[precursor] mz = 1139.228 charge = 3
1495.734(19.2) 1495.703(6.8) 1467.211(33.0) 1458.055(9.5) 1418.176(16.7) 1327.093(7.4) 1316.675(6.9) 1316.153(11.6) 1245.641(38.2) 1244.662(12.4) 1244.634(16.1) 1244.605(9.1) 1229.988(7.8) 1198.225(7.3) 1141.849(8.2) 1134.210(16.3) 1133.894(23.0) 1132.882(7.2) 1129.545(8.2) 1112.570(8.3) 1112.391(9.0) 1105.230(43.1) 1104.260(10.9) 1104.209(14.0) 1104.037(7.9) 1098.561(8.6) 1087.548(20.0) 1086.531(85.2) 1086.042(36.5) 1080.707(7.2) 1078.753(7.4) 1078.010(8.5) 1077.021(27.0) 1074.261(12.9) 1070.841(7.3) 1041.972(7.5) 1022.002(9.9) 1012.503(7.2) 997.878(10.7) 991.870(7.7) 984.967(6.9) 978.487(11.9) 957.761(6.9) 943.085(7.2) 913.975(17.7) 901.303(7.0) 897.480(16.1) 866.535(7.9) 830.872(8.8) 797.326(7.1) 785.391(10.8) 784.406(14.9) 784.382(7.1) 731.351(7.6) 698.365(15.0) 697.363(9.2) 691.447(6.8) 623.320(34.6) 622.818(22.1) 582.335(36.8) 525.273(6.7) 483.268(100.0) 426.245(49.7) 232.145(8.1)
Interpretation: ILHTLLASGEDALDFTQESEPSYISDVGPPGR via the M+1 peak
Confidence: low
Not ruled out: ILHTLLASGEDALDFTQ(+0.98)ESEPSYISDVGPPGR (very low)
Neutral mass: 3414.662 Da (M+1 peak)
Peak assignments, taking the likeliest candidate:
1495.734(19.2)(none) 1495.703(6.8)(none) 1467.211(33.0)(y28-17^2) 1458.055(9.5)(none) 1418.176(16.7)(none) 1327.093(7.4)(y25^2) 1316.675(6.9)(none) 1316.153(11.6)(b24^2) 1245.641(38.2)(y12 isotope) 1244.662(12.4)(none) 1244.634(16.1)(y12) 1244.605(9.1)(none) 1229.988(7.8)(none) 1198.225(7.3)(none) 1141.849(8.2)(none) 1134.210(16.3)(none) 1133.894(23.0)(none) 1132.882(7.2)(prec-18^3) 1129.545(8.2)(y11-18) 1112.570(8.3)(none) 1112.391(9.0)(none) 1105.230(43.1)(none) 1104.260(10.9)(none) 1104.209(14.0)(none) 1104.037(7.9)(none) 1098.561(8.6)(none) 1087.548(20.0)(none) 1086.531(85.2)(none) 1086.042(36.5)(b20^2) 1080.707(7.2)(none) 1078.753(7.4)(none) 1078.010(8.5)(none) 1077.021(27.0)(b20-18^2) 1074.261(12.9)(none) 1070.841(7.3)(none) 1041.972(7.5)(none) 1022.002(9.9)(none) 1012.503(7.2)(b19-18^2) 997.878(10.7)(none) 991.870(7.7)(none) 984.967(6.9)(none) 978.487(11.9)(none) 957.761(6.9)(none) 943.085(7.2)(none) 913.975(17.7)(none) 901.303(7.0)(none) 897.480(16.1)(y9) 866.535(7.9)(none) 830.872(8.8)(none) 797.326(7.1)(none) 785.391(10.8)(none) 784.406(14.9)(y8) 784.382(7.1)(none) 731.351(7.6)(none) 698.365(15.0)(y7 isotope) 697.363(9.2)(y7) 691.447(6.8)(b6) 623.320(34.6)(y12^2 isotope) 622.818(22.1)(y12^2) 582.335(36.8)(y6) 525.273(6.7)(none) 483.268(100.0)(y5) 426.245(49.7)(y4) 232.145(8.1)(y2)

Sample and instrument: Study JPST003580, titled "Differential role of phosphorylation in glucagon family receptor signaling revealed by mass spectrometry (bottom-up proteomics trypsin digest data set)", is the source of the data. Species of origin: Homo sapiens. Experimental condition: strain: FreeStyle 293-F; material: cells; treatment: GIP (1-42); dose: 1 µM; time: 10 min. Digested with trypsin.